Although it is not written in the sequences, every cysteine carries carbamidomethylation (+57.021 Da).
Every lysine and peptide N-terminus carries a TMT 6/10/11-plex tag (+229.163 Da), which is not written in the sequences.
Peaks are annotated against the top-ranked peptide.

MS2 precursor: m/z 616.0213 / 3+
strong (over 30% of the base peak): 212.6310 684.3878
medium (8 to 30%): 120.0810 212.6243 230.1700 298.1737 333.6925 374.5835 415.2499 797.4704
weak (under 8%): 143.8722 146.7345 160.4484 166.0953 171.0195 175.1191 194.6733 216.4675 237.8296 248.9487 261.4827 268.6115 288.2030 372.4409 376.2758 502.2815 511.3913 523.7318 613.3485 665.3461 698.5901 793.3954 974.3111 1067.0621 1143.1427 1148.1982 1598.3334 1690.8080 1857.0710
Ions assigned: 175.1191 -> y1, 288.2030 -> y2, 665.3461 -> y5, 415.2499 -> b2, 613.3485 -> b4, 684.3878 -> b5, 797.4704 -> b6, 502.2815 -> y4-CH4SO, 230.1700 -> cleaved tag
Rank 1: ANPTALLLSAVMM[Oxidation]LR
Confidence in the match: 60%
Runners-up: ANPTALLLSAVM[Oxidation]MLR (prob. 40%)
The fragments leave the site open.
Neutral mass: 1845.042 Da

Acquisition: The sample: organism: Eulimnogammarus verrucosus; material: whole body; setting: lake littoral, field collected. Digested with trypsin. For these measurements the instrument was Q Exactive HF. Peaks come from MaxQuant's processed lists, in which most multiply charged fragments are given as 1+.